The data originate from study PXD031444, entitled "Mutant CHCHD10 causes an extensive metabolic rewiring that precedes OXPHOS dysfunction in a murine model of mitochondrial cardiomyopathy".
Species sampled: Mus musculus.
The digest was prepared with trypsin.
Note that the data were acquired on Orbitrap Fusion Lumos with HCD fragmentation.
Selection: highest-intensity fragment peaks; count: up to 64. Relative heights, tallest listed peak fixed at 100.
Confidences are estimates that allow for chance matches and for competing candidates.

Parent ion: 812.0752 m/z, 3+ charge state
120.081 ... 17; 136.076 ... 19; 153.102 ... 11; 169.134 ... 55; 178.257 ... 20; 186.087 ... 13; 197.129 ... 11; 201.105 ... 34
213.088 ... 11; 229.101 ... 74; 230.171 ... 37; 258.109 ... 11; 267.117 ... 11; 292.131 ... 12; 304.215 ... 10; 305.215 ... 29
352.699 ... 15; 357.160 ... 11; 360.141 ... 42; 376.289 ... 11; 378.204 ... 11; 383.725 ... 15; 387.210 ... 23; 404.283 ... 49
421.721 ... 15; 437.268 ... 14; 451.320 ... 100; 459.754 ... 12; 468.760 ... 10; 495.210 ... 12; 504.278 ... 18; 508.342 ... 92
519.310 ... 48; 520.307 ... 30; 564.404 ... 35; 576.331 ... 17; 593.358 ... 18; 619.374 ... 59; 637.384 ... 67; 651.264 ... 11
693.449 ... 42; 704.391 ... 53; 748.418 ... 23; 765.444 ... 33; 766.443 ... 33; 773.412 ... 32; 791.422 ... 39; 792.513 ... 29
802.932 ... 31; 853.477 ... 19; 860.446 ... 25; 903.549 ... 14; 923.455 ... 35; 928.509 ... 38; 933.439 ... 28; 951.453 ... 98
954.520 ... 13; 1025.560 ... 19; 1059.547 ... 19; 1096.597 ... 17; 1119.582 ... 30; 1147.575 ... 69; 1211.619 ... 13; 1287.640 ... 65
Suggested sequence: [+304.2071]-VDGQSC[+57.0215]PVPMMYQEGK[+304.2071]
Estimated confidence: 0.99
Mods: a TMTpro tag on the N-terminus, carbamidomethylation on C6 and a TMTpro tag on K16
Formula: C92[13C]14H170N22[15N]4O32S3
Calculated mass: 2433.1988 Da
Organism: Mus musculus
Neutral mass: 2433.204 Da
Residues the ladder does not order: P7-V8, P9-M10
Annotation: {"y1": 451.320, "y2": 508.342, "y3": 637.384, "y4": 765.444, "y5": 928.509, "y6": 1059.547, "y8": 1287.640, "b1": 404.283, "b2": 519.310, "b3": 576.331, "b4": 704.391, "b5": 791.422, "b6": 951.453, "b8": 1147.575, "y3-H2O": 619.374, "y4-NH3": 748.418, "b5-H2O": 773.412, "b6-H2O": 933.439, "a1": 376.289, "a6": 923.455, "a8": 1119.582, "PV-CO internal": 169.134, "GQ internal": 186.087, "PV internal": 197.129, "PM-CO internal": 201.105, "PM internal": 229.101, "QE internal": 258.109, "YQ internal": 292.131, "C[+57.0215]PV internal": 357.160, "PMM internal": 360.141, "PMMYQ internal": 651.264, "imm. Y": 136.076, "cleaved tag": 305.215}